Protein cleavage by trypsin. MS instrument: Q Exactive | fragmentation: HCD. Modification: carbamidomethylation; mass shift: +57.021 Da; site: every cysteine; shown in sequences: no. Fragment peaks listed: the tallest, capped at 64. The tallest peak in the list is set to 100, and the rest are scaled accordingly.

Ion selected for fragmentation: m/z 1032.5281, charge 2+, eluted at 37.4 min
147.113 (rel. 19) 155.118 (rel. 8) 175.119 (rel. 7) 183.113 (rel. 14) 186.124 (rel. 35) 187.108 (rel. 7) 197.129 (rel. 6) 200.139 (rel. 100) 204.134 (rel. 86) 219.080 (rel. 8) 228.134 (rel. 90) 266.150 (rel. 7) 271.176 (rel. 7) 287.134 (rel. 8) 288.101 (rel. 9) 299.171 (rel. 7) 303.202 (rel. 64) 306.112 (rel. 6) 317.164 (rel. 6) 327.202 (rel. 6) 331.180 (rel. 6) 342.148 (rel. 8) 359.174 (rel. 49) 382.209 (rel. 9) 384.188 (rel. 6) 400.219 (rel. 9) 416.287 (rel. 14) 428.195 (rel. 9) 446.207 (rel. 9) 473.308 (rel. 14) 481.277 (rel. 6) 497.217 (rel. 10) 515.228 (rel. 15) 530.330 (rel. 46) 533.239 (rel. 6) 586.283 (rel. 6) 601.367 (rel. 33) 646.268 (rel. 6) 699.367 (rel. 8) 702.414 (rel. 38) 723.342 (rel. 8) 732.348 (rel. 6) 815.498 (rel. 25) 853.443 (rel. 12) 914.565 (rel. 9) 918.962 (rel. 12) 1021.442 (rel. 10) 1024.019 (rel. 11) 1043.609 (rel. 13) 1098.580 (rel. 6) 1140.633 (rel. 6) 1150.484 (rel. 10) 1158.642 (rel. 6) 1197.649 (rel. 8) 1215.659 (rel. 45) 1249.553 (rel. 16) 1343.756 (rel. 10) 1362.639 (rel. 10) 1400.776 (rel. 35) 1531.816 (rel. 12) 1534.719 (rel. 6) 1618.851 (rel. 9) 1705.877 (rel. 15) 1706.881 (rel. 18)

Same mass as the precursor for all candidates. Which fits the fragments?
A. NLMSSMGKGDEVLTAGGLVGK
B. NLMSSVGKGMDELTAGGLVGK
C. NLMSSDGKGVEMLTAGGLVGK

Choice A (NLMSSMGKGDEVLTAGGLVGK).

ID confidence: confident
Fragment annotation: a2 (200.139), b2 (228.134), y2 (204.134), y3 (303.202), b3 (359.174), y6 (530.330), y13 (1215.659), y8 (702.414), y2-H2O (186.124), y15 (1400.776), y7 (601.367), y9 (815.498), y1 (147.113), y18 isotope (1706.881), b12 (1249.553), b5-H2O (515.228), y18 (1705.877), y5 (473.308), y4 (416.287), y11 (1043.609), y16 (1531.816), y19^2+ (918.962), y18^2+ (853.443), prec-NH3^2+ (1024.019), b13 (1362.639), b10 (1021.442), b11 (1150.484), y14 (1343.756), b4 (446.207), internal-MSS-H2O (288.101), y10 (914.565), y17 (1618.851), b4-H2O (428.195), internal-MS (219.080), b3-NH3 (342.148), y13-H2O (1197.649), internal-TAGG (287.134), b14-H2O^2+ (723.342), internal-AGGL (299.171), y2-NH3 (187.108), b5 (533.239), y12 (1158.642), y12-H2O (1140.633), a3 (331.180), internal-GGLV (327.202), b14^2+ (732.348), b6-H2O (646.268), internal-MSS (306.112), b15 (1534.719), internal-MGK (317.164)